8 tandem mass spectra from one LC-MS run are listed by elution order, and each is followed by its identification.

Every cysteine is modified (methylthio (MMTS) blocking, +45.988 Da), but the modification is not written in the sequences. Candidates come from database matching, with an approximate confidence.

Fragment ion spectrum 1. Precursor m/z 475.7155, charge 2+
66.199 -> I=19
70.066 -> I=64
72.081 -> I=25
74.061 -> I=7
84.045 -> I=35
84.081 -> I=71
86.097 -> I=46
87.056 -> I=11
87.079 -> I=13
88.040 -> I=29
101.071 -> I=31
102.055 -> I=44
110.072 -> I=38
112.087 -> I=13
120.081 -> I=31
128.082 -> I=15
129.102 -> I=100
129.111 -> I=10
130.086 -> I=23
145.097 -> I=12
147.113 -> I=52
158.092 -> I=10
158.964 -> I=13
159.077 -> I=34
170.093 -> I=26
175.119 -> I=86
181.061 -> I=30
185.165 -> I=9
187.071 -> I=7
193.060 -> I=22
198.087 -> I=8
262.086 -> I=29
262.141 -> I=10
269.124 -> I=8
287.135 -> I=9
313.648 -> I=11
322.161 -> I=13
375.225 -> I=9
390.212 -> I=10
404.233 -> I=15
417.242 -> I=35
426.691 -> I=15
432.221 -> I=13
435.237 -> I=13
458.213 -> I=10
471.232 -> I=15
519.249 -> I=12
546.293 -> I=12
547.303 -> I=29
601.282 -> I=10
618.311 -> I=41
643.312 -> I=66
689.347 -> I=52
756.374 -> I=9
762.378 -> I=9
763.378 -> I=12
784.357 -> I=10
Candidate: NM[Oxidation]AQDIDK - 99%
Modified residues: oxidation on M2
Theoretical neutral mass: 949.4175 Da
Organism: Saccharomyces cerevisiae
Peaks accounted for:
147.113 → y1 +K
262.141 → y2 +D
375.225 → y3 +I
618.311 → y5 +QD
689.347 → y6 +A
262.086 → b2 +NM[Oxidation]
129.102 → y1-H2O
130.086 → y1-NH3
601.282 → y5-NH3
198.087 → b2-CH4SO
269.124 → b3-CH4SO
87.056 → a1
84.045 → imm. Q-NH3
84.081 → imm. K-NH3
86.097 → imm. L/I
88.040 → imm. D
101.071 → imm. Q

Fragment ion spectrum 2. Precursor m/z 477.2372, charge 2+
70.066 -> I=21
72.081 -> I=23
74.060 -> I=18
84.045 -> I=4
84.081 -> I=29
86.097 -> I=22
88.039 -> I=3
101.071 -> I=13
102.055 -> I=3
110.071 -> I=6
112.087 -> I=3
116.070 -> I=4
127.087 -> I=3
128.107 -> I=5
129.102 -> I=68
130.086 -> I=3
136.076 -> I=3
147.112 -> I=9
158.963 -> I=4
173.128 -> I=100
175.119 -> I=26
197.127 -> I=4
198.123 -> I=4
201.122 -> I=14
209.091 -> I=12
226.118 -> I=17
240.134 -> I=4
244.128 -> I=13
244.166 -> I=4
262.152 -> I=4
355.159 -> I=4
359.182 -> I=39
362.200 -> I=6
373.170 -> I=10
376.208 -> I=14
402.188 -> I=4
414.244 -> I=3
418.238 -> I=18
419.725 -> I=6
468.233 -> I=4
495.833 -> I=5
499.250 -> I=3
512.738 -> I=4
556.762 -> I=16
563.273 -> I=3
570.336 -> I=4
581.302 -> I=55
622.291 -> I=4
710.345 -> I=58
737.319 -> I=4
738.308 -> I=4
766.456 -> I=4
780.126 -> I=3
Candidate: DKEYGVSR - 99%
Modified residues: none
Theoretical neutral mass: 952.4614 Da
Organism: Saccharomyces cerevisiae
Peaks accounted for:
175.119 → y1 +R
262.152 → y2 +S
418.238 → y4 +GV
581.302 → y5 +Y
710.345 → y6 +E
419.725 → y7^2 +K
244.128 → b2 +DK
373.170 → b3 +E
226.118 → b2-H2O
355.159 → b3-H2O
88.039 → a1
468.233 → parent-H2O^2
72.081 → imm. V
84.045 → imm. E-H2O
84.081 → imm. K-NH3
102.055 → imm. E
112.087 → imm. R-NH3
136.076 → imm. Y

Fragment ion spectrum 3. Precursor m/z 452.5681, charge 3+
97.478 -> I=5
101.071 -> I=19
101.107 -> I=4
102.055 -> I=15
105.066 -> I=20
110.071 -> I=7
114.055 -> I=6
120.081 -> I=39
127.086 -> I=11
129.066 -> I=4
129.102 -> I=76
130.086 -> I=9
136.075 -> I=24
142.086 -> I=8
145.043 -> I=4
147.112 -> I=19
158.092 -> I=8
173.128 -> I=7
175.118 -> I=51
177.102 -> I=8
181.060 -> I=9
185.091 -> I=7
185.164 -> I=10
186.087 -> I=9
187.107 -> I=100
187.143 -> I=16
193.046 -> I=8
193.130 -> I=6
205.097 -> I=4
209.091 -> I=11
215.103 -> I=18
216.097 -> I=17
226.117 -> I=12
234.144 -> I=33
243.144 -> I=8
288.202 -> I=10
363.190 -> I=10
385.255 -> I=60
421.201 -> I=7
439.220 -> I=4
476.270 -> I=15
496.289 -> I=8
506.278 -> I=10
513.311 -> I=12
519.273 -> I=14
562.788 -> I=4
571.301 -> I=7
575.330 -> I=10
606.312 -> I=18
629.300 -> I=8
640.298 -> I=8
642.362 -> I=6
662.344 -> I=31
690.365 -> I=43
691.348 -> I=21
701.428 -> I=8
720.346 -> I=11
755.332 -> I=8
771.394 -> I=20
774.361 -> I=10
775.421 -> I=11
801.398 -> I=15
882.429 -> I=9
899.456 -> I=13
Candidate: DVNKQEEQPLR - 99%
Modified residues: none
Theoretical neutral mass: 1354.6841 Da
Organism: Saccharomyces cerevisiae
Peaks accounted for:
175.118 → y1 +R
288.202 → y2 +L
385.255 → y3 +P
193.130 → y3^2
513.311 → y4 +Q
642.362 → y5 +E
771.394 → y6 +E
899.456 → y7 +Q
571.301 → y9^2 +NK
215.103 → b2 +DV
158.092 → y1-NH3
496.289 → y4-NH3
882.429 → y7-NH3
562.788 → y9-NH3^2
187.107 → a2
101.071 → imm. Q
101.107 → imm. K
102.055 → imm. E

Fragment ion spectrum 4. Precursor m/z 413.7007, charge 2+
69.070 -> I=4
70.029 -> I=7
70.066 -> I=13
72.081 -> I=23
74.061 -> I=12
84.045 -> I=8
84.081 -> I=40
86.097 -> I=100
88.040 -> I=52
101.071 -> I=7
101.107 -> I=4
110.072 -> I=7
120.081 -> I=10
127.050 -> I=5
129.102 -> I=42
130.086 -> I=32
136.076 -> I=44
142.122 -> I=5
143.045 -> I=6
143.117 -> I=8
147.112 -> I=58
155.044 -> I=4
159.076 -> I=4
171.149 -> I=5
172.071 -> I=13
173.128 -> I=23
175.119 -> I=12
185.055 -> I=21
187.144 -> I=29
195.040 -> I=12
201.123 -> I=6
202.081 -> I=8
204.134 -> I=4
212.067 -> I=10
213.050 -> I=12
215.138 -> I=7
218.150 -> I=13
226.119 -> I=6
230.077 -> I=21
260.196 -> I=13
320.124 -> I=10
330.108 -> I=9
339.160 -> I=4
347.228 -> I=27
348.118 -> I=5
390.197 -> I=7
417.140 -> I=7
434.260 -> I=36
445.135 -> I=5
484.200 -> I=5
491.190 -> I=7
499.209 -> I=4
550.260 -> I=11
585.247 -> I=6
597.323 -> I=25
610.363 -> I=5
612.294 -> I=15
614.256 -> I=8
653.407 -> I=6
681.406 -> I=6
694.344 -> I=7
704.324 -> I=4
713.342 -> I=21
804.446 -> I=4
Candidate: DNYSSLK - 99%
Modified residues: none
Theoretical neutral mass: 825.3868 Da
Organism: Saccharomyces cerevisiae
Peaks accounted for:
147.112 → y1 +K
260.196 → y2 +L
347.228 → y3 +S
434.260 → y4 +S
597.323 → y5 +Y
230.077 → b2 +DN
129.102 → y1-H2O
130.086 → y1-NH3
694.344 → y6-NH3
212.067 → b2-H2O
213.050 → b2-NH3
88.040 → a1
202.081 → a2
173.128 → int(SL-CO)
201.123 → int(SL)
84.081 → imm. K-NH3
86.097 → imm. L/I
101.107 → imm. K
136.076 → imm. Y

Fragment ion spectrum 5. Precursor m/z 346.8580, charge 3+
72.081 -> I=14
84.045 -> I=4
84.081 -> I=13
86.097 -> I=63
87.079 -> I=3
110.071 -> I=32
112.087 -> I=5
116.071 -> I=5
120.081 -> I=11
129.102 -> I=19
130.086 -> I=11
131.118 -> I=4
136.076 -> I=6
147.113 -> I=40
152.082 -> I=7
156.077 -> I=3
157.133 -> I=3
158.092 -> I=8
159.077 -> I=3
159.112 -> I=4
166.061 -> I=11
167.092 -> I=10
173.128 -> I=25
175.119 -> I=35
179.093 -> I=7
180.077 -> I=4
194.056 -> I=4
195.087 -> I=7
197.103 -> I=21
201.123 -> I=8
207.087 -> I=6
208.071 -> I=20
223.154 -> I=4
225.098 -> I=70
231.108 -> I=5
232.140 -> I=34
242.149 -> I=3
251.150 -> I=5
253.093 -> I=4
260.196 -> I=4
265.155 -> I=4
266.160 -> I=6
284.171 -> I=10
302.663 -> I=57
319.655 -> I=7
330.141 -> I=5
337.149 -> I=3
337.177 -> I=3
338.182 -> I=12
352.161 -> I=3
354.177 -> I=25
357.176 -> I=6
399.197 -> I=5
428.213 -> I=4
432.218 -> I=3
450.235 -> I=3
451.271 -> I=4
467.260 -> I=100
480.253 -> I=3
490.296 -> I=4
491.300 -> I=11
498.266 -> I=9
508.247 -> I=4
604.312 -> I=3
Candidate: LQDAIVDHK - 99%
Modified residues: none
Theoretical neutral mass: 1037.5506 Da
Organism: Saccharomyces cerevisiae
Peaks accounted for:
147.113 → y1 +K
284.171 → y2 +H
399.197 → y3 +D
498.266 → y4 +V
242.149 → b2 +LQ
357.176 → b3 +D
428.213 → b4 +A
129.102 → y1-H2O
130.086 → y1-NH3
266.160 → y2-H2O
480.253 → y4-H2O
352.161 → int(VDH)
72.081 → imm. V
84.045 → imm. Q-NH3
84.081 → imm. K-NH3
86.097 → imm. L/I
110.071 → imm. H

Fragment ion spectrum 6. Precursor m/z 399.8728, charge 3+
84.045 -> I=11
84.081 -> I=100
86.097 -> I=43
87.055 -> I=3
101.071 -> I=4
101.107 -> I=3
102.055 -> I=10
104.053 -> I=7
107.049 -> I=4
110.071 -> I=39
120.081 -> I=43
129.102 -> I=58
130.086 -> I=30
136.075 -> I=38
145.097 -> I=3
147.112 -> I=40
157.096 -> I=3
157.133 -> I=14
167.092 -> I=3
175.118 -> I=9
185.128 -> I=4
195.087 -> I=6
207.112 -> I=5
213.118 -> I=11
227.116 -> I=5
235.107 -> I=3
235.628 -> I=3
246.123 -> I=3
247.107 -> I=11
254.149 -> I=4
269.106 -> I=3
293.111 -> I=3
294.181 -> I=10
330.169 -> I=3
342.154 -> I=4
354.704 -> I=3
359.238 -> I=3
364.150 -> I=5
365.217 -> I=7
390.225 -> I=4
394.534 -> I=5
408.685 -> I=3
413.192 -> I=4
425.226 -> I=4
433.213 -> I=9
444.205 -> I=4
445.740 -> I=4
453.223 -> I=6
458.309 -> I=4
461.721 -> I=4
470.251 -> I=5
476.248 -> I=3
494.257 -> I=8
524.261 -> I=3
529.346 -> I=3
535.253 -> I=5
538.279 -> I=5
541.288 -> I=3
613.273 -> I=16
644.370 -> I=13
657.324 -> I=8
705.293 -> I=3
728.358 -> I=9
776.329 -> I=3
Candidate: KFGHAYEAFK - 99%
Modified residues: none
Theoretical neutral mass: 1196.5978 Da
Organism: Saccharomyces cerevisiae
Peaks accounted for:
147.112 → y1 +K
294.181 → y2 +F
365.217 → y3 +A
494.257 → y4 +E
657.324 → y5 +Y
728.358 → y6 +A
433.213 → y7^2 +H
461.721 → y8^2 +G
535.253 → y9^2 +F
470.251 → b4
235.628 → b4^2
541.288 → b5 +A
129.102 → y1-H2O
130.086 → y1-NH3
476.248 → y4-H2O
453.223 → b4-NH3
227.116 → b4-NH3^2
524.261 → b5-NH3
408.685 → b7-NH3^2
444.205 → b8-NH3^2
101.107 → a1
167.092 → int(GH-CO)
195.087 → int(GH)
207.112 → int(AY-CO)
235.107 → int(AY)
293.111 → int(YE)
342.154 → int(FGH)
364.150 → int(AYE)
413.192 → int(FGHA)
84.045 → imm. E-H2O
84.081 → imm. K-NH3
102.055 → imm. E
110.071 → imm. H
120.081 → imm. F
136.075 → imm. Y

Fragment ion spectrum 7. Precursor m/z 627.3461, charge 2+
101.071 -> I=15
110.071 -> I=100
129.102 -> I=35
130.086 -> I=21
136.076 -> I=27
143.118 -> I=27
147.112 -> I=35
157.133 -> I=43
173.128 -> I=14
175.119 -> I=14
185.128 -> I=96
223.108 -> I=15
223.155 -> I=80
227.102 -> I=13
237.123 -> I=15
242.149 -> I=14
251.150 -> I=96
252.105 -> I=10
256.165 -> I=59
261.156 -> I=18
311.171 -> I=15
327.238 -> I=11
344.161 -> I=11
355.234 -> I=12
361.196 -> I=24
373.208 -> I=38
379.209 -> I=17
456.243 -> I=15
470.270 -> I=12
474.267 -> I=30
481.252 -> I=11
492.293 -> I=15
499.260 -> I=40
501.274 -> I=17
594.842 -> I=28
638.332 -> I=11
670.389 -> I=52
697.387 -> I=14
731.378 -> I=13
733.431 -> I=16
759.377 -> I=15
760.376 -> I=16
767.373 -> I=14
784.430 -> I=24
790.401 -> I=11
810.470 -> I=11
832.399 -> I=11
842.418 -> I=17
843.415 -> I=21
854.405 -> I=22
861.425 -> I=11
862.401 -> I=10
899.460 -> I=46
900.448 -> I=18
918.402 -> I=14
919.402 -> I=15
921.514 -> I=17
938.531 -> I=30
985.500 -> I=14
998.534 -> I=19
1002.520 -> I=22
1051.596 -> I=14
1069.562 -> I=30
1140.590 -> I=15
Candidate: IAAVDNPVNVNK - 99%
Modified residues: none
Theoretical neutral mass: 1252.6776 Da
Organism: Saccharomyces cerevisiae
Peaks accounted for:
147.112 → y1 +K
261.156 → y2 +N
474.267 → y4 +NV
670.389 → y6 +PV
784.430 → y7 +N
899.460 → y8 +D
998.534 → y9 +V
1069.562 → y10 +A
1140.590 → y11 +A
185.128 → b2 +IA
256.165 → b3 +A
355.234 → b4 +V
129.102 → y1-H2O
130.086 → y1-NH3
157.133 → a2
327.238 → a4
242.149 → int(AAV)
311.171 → int(NPV)

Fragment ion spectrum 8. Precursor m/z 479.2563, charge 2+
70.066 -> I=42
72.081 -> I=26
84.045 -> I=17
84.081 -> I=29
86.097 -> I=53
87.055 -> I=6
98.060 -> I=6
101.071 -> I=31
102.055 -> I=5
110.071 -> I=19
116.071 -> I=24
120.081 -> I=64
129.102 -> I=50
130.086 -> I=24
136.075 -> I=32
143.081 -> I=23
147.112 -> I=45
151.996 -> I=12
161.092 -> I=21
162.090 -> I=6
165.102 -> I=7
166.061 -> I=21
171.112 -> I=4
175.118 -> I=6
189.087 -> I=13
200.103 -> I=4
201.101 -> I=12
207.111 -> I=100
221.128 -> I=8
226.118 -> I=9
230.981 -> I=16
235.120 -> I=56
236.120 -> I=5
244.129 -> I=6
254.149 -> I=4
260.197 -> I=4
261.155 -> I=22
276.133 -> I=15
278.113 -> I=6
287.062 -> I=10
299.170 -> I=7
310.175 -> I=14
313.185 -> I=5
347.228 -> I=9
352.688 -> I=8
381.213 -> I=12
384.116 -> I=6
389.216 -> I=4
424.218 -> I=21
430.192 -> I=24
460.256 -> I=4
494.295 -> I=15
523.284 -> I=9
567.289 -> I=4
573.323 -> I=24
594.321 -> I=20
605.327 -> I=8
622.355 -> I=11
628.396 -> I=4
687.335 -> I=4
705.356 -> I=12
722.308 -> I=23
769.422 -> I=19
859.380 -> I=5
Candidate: STFQLAYK - 99%
Modified residues: none
Theoretical neutral mass: 956.4967 Da
Organism: Saccharomyces cerevisiae
Peaks accounted for:
147.112 → y1 +K
310.175 → y2 +Y
381.213 → y3 +A
494.295 → y4 +L
622.355 → y5 +Q
769.422 → y6 +F
189.087 → b2 +ST
129.102 → y1-H2O
130.086 → y1-NH3
605.327 → y5-NH3
161.092 → a2
313.185 → int(QLA)
389.216 → int(FQL)
460.256 → int(FQLA)
84.045 → imm. Q-NH3
84.081 → imm. K-NH3
86.097 → imm. L/I
101.071 → imm. Q
120.081 → imm. F
136.075 → imm. Y

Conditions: The analysed material came from Saccharomyces cerevisiae. Conditions of this sample: material: whole cell lysate, affinity pulldown eluate; medium: YPD; time: mid-exponential phase. The digestion used trypsin. Spectra were acquired on Q Exactive.